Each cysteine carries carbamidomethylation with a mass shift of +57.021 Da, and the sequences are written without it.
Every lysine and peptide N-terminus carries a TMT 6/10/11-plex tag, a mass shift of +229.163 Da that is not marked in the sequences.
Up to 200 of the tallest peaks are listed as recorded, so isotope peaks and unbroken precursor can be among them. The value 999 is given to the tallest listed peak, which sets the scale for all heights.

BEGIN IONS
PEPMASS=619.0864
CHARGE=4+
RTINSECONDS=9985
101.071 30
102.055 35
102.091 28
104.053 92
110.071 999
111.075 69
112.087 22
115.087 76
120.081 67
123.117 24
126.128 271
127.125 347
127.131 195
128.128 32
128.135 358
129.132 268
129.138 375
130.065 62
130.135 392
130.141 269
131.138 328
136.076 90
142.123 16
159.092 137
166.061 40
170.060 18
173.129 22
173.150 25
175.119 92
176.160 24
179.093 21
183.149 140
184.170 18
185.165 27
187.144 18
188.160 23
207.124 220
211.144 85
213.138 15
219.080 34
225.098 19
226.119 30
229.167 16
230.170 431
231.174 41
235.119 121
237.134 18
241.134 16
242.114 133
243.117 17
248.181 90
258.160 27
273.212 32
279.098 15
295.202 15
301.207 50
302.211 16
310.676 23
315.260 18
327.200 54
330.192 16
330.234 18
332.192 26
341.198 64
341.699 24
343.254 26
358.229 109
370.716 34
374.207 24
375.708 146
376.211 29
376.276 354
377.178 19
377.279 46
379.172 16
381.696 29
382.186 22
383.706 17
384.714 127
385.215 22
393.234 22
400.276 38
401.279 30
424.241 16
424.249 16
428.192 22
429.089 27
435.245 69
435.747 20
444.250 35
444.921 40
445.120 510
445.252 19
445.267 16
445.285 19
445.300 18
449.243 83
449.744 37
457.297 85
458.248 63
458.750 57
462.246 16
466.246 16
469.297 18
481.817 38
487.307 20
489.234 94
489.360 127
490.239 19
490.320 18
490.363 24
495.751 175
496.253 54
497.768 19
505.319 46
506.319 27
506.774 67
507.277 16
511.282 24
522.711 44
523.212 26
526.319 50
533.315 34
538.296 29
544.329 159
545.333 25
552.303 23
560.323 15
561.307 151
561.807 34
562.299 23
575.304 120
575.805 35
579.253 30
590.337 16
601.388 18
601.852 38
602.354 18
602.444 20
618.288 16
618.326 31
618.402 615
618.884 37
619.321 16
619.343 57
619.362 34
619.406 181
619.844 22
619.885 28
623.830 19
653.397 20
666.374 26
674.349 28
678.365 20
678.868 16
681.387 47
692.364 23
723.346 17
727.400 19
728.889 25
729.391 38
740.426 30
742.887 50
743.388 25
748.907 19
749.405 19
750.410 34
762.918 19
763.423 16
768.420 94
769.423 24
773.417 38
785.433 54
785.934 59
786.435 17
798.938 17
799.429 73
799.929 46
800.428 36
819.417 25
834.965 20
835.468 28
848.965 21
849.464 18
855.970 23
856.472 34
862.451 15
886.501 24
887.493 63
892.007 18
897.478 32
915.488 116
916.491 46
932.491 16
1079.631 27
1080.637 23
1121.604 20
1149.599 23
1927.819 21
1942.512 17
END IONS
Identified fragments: 376.276: y1 +K, 489.360: y2 +L, 602.444: y3 +L, 358.229: b1 +Q, 457.297: b2 +V, 544.329: b3 +S, 681.387: b4 +H, 341.198: b4²⁺, 768.420: b5 +S, 384.714: b5²⁺, 915.488: b6 +F, 458.248: b6²⁺, 506.774: b7²⁺ +P, 1149.599: b8 +H, 575.304: b8²⁺, 623.830: b9²⁺ +P, 819.417: b12²⁺ +LYD, 526.319: b3-H2O, 332.192: b4-H2O²⁺, 750.410: b5-H2O, 375.708: b5-H2O²⁺, 897.478: b6-H2O, 449.243: b6-H2O²⁺, 497.768: b7-H2O²⁺, 330.234: a1, 653.397: a4, 740.426: a5, 887.493: a6, 1121.604: a8, 183.149: int. PL-CO, 207.124: int. PH-CO, 211.144: int. PL, 225.098: int. SH, 235.119: int. PH, 279.098: int. YD, 374.207: int. PLY, 382.186: int. FPH, 445.252: int. PHPL, 489.234: int. PLYD, 723.346: int. PHPLYD, 101.071: imm. Q, 104.053: imm. M, 110.071: imm. H, 120.081: imm. F, 136.076: imm. Y, 230.170: cleaved tag, 126.128: reporter ion, 127.125: reporter ion, 127.131: reporter ion, 128.128: reporter ion, 128.135: reporter ion, 129.132: reporter ion, 129.138: reporter ion, 130.135: reporter ion, 130.141: reporter ion, 131.138: reporter ion, 111.075: imm. H+i, 231.174: cleaved tag+i, 341.699: b4²⁺+i, 376.211: b5-H2O²⁺+i, 377.279: y1+i, 385.215: b5²⁺+i, 449.744: b6-H2O²⁺+i, 458.750: b6²⁺+i, 490.239: int. PLYD+i, 490.363: y2+i, 507.277: b7²⁺+i, 545.333: b3+i, 575.805: b8²⁺+i, 769.423: b5+i, 916.491: b6+i
Match: QVSHSFPHPLYDM[Oxidation]SLLK (0.99)
PTMs: oxidation on M13; Molecular formula: C108[13C]8H179N25[15N]2O30S; Monoisotopic mass: 2472.3241 Da; Mass error: -3.1 ppm; Bond coverage: 13 of 16; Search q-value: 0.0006; Protein match: Prostate-specific antigen (KLK3, P07288); Protein's organism: Homo sapiens; Neutral mass: 2472.316 Da; Specificity: one end was not made by the enzyme

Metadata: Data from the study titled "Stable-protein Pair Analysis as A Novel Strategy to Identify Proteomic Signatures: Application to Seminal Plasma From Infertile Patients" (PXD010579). The sample originates from Homo sapiens. The proteins had been digested by trypsin. Spectra from LTQ Orbitrap Velos, fragmentation method HCD.